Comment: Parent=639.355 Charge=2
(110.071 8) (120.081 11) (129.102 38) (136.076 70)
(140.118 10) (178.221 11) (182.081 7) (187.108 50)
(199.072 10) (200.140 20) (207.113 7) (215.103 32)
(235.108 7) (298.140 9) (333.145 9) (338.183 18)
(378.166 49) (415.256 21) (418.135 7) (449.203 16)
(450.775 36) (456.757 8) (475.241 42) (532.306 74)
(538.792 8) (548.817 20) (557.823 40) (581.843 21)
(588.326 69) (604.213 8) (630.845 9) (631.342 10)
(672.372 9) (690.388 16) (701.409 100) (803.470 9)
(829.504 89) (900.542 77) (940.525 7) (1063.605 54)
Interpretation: DVYAKLLHRY
Estimated confidence: confident
Modified residues: none
Bonds covered: 9 of 9
Precursor neutral mass: 1276.695 Da
Order not fixed by the main ion series: none
Matched peaks: 182.08 -> y1, 338.18 -> y2, 475.24 -> y3, 588.33 -> y4, 701.41 -> y5, 829.50 -> y6, 415.26 -> y6²⁺, 900.54 -> y7, 450.78 -> y7²⁺, 1063.61 -> y8, 532.31 -> y8²⁺, 581.84 -> y9²⁺, 215.10 -> b2, 378.17 -> b3, 449.20 -> b4, 690.39 -> b6, 803.47 -> b7, 940.53 -> b8, 548.82 -> b9²⁺, 672.37 -> b6-H2O, 187.11 -> a2, 630.85 -> p-NH3²⁺, 200.14 -> int(AK), 207.11 -> int(YA-CO), 235.11 -> int(YA), 110.07 -> imm(H), 136.08 -> imm(Y), 631.34 -> p-NH3²⁺ isotope

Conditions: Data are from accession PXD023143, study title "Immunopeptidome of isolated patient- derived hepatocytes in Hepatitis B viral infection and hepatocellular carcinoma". Sample: Homo sapiens. No protease was added before measurement. The peptide ions were fragmented by HCD; the mass spectrometer was Orbitrap Fusion Lumos.